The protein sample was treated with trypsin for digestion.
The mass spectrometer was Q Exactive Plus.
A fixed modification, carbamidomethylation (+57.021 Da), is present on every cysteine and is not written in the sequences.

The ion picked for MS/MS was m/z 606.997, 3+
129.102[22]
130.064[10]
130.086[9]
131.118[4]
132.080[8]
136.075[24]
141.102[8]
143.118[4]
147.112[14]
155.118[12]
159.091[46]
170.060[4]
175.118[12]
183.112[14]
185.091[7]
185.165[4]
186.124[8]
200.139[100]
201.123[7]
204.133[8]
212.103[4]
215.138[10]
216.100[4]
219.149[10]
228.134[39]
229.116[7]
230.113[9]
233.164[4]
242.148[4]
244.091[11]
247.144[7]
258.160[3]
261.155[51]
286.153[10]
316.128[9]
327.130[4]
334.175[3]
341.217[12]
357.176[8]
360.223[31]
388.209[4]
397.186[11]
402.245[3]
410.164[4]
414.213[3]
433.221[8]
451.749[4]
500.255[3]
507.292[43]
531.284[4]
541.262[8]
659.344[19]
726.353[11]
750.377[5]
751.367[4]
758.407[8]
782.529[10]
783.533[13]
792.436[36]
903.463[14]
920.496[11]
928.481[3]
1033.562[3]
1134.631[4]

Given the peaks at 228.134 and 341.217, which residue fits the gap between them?
The distance between the peaks is 113.083, which fits the residue mass of leucine or isoleucine (L/I), 113.084.

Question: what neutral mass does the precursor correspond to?
Computed: 1817.969 Da. Method: (m/z − 1.00728) × 3.

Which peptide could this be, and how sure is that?
NIIDQTTLQWVFVGGK
Confidence in the match: 0.99
Competing matches: nothing close

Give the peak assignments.
129.102 y1-H2O; 130.086 y1-NH3; 147.112 y1; 159.091 imm(W); 186.124 y2-H2O; 200.139 a2; 201.123 ID-CO internal; 204.133 y2; 212.103 QT-H2O internal; 215.138 TL internal; 219.149 VF-CO internal; 228.134 b2; 229.116 ID internal; 230.113 QT internal; 242.148 LQ internal; 244.091 DQ internal; 247.144 VF internal; 258.160 WV-CO internal; 261.155 y3; 286.153 WV internal; 341.217 b3; 357.176 IDQ internal; 360.223 y4; 388.209 y7-NH3(2+); 414.213 QWV internal; 433.221 WVF internal; 507.292 y5; 531.284 y14(3+); 792.436 y7; 903.463 y8-NH3; 920.496 y8; 1134.631 y10